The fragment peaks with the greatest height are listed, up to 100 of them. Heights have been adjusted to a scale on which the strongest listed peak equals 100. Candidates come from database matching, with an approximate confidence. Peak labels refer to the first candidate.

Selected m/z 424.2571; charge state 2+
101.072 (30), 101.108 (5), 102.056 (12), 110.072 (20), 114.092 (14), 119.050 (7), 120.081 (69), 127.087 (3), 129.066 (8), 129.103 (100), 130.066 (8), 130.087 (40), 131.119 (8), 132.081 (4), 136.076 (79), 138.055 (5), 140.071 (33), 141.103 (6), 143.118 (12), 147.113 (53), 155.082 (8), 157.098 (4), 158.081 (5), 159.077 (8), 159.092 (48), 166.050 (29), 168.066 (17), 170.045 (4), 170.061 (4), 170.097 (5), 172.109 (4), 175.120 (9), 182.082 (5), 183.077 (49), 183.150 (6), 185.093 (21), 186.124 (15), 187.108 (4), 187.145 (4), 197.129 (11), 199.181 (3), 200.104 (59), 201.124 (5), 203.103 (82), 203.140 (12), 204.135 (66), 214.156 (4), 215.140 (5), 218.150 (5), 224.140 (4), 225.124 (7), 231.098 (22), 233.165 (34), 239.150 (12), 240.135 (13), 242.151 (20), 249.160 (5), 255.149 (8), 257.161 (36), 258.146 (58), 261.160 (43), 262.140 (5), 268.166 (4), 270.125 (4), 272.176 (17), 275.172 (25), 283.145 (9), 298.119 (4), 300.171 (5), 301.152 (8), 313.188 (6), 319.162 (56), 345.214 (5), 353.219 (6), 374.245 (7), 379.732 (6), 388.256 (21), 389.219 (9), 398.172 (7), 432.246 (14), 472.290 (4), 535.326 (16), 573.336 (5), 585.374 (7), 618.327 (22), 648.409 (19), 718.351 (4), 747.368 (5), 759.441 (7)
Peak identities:
  101.072 imm. Q
  101.108 imm. K
  120.081 imm. F
  129.103 y1-H2O+
  130.087 y1-NH3+
  147.113 y1+
  172.109 a2+
  183.077 b2-NH3+
  200.104 b2+
  257.161 y2-H2O+
  258.146 y2-NH3+
  268.166 y4++
  275.172 y2+
  313.188 b3+
  374.245 internal LFI
  388.256 y3+
  389.219 internal QLF
  535.326 y4+
  573.336 b5+
  648.409 y5+
  759.441 y6-NH3+
Top hit: AQLFIQK
Probability correct: 98%
Could also be: -
Formula: C40H66N10O10
Monoisotopic mass: 846.4963 Da
Precursor mass error: +3.9 ppm
Observed mass: 846.500 Da
Cleavage: one end was not made by the enzyme
Order taken from the database: A1-Q2

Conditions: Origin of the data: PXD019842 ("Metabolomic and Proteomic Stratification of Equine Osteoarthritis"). Source species: Equus caballus. Experimental condition: material: synovial fluid; extract: ProteoMiner depleted. The protein sample was treated with trypsin for digestion. Measurements were performed with Q Exactive as the instrument.